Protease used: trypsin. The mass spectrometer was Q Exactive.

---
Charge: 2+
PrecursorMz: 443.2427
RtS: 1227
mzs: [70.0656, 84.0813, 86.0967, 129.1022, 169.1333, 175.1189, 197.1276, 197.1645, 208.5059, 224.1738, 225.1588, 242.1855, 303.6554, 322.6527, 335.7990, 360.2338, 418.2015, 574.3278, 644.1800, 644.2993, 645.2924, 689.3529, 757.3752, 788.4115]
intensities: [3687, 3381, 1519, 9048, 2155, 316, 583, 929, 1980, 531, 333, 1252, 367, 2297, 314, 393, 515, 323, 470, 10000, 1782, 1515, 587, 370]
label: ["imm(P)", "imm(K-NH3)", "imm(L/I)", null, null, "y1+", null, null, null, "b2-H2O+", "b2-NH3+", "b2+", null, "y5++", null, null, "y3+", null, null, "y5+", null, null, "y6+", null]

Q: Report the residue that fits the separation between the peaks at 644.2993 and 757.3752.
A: Between the peaks lies a gap of 113.0759, matching leucine or isoleucine (L/I), for which the residue mass is 113.0841.

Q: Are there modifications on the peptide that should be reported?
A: None.

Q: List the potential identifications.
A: KLPENER - fairly confident, 95%

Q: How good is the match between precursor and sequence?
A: Against the calculated m/z of 443.2431, the error is -0.8 ppm.

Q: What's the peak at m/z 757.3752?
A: The ion at m/z 757.3752 is y6+, corresponding to the last 6 residues (LPENER), charge 1+.

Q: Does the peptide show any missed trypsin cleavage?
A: Yes: after K1 (1 in all).